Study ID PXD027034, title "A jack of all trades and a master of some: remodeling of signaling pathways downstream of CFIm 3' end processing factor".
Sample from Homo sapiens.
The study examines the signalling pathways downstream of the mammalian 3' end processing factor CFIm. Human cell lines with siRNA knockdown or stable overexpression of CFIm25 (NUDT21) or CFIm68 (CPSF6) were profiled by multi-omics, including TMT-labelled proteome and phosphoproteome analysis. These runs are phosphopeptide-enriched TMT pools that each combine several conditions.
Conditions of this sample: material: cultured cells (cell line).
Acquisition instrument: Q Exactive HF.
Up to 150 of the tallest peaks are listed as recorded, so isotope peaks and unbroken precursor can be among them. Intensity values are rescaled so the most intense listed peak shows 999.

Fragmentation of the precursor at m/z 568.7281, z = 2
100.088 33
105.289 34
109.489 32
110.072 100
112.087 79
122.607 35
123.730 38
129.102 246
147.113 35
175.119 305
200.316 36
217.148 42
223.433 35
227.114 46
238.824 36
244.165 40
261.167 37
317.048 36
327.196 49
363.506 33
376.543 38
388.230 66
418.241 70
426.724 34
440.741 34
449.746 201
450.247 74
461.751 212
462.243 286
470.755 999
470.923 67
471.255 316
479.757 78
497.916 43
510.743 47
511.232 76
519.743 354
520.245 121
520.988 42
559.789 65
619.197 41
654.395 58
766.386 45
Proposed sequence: unknown
Neutral mass: 1135.442 Da